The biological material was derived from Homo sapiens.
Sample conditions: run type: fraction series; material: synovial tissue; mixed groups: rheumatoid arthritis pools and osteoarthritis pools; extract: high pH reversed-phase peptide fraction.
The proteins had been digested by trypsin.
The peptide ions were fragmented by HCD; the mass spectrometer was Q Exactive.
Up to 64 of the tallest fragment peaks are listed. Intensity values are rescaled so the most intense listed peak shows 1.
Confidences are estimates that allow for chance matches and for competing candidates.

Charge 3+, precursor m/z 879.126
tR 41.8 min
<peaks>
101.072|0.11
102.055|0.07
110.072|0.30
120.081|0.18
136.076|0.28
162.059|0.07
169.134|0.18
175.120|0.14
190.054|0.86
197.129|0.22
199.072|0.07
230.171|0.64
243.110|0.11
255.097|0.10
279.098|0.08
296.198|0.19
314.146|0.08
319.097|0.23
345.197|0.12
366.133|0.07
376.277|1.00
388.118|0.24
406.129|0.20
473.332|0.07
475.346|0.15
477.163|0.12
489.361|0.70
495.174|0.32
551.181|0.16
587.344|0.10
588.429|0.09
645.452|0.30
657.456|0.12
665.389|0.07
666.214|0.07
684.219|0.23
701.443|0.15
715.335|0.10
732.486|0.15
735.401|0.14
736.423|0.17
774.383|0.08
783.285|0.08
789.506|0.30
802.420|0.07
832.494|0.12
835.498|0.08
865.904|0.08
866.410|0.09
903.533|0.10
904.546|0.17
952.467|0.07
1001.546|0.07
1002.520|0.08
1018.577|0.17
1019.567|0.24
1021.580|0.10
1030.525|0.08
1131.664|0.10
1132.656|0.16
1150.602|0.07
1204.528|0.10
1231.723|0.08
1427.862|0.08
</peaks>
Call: [+42.0106]-M[+15.9949]ESYDVIANQPVVIDNGSGVIK[+229.1629], near certain
Calculated monoisotopic mass: 2634.3414 Da
Share of listed intensity explained: 66%
Bond coverage: 13 of 21
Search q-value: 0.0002
Taxon: Homo sapiens
Matched peaks: 101.072 -> Q immonium; 102.055 -> E immonium; 136.076 -> Y immonium; 162.059 -> a1; 169.134 -> int PV-CO; 190.054 -> b1; 197.129 -> int PV; 230.171 -> tag ion; 243.110 -> int NQ; 255.097 -> b2-CH4SO; 279.098 -> int YD; 296.198 -> int PVV; 314.146 -> int ANQ; 319.097 -> b2; 366.133 -> int SYD; 376.277 -> y1; 388.118 -> b3-H2O; 406.129 -> b3; 489.361 -> y2; 495.174 -> int ESYD; 551.181 -> b4-H2O; 588.429 -> y3; 645.452 -> y4; 666.214 -> b5-H2O; 684.219 -> b5; 732.486 -> y5; 783.285 -> b6; 789.506 -> y6; 1001.546 -> y8-NH3; 1018.577 -> y8; 1131.664 -> y9